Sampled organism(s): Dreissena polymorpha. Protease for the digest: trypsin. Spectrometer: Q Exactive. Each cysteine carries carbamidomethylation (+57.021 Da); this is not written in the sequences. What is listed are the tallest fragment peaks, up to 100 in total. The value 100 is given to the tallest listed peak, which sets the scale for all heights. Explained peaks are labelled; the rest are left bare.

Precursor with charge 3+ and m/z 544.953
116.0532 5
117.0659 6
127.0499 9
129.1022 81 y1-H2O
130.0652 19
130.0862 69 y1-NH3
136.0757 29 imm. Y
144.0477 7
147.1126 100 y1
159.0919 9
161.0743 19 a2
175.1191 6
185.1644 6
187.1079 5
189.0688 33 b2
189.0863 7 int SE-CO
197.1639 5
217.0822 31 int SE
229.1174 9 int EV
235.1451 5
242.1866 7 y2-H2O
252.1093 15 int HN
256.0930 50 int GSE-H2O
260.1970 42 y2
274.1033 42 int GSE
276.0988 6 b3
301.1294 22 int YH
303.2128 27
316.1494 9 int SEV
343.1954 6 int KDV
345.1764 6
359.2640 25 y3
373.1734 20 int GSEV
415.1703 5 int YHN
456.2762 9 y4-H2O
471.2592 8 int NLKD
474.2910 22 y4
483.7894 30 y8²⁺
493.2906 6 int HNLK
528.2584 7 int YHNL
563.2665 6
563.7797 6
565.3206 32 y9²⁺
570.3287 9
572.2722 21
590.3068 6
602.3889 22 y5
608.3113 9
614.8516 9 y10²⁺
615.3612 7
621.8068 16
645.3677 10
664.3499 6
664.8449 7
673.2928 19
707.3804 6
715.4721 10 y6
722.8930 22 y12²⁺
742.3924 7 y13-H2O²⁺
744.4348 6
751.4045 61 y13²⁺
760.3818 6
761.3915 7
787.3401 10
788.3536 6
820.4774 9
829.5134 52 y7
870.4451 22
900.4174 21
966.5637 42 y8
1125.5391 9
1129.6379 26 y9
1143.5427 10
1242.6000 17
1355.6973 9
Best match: MGSEVYHNLKDVIK 99%
Modifications: none; Molecular formula: C72H117N19O22S; Calculated monoisotopic mass: 1631.8341 Da; Explained intensity: 72%; Bond coverage: 13 of 13; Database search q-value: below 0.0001; Species: Dreissena polymorpha